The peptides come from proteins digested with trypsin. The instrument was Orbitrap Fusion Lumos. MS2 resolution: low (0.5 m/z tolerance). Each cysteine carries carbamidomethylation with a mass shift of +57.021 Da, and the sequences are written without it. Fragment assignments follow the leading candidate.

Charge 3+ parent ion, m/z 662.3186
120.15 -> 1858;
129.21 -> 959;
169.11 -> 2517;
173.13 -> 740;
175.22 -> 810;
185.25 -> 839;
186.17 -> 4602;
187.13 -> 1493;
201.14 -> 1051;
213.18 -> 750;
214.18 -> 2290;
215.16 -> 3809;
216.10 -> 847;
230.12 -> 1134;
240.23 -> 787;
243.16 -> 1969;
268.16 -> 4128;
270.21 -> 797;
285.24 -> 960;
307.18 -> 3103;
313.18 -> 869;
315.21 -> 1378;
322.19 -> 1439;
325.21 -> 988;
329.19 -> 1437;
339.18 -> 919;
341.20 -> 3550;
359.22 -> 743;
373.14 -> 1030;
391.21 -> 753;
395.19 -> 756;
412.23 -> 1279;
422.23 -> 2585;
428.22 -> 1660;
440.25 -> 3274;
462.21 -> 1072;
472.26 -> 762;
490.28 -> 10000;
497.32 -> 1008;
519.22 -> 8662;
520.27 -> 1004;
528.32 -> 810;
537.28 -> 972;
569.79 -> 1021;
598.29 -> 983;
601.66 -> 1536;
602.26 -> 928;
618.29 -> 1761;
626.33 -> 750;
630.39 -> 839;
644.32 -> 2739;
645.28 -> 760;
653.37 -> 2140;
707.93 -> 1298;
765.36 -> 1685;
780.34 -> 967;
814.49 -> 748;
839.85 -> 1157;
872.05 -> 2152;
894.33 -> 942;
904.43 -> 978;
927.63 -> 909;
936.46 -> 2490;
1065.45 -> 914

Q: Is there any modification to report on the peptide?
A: Yes. Reportable: oxidation on M15.

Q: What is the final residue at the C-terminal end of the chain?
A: R, that is, arginine.

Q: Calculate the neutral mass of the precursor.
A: 1983.934 Da, i.e. (m/z − 1.00728) × 3.

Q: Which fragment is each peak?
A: {"y1": 175.22, "a2": 215.16, "b2": 243.16, "b4": 472.26, "y4-18": 519.22, "y4-18+i": 520.27, "y4": 537.28, "y10^2 or b11-18^2": 601.66, "b6-17": 653.37, "y12^2": 707.93, "y6": 765.36, "y14^2": 814.49, "y15^2": 872.05, "y8 or y16^2": 936.46, "y9": 1065.45}

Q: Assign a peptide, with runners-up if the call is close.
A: {"IEDNVVIHENGVENM(+15.99)TR": "99%"}

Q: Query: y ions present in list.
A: y1, y4, y6, y9, y12, y14 and y15.

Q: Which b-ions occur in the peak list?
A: b2 and b4.

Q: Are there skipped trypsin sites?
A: Count: 0.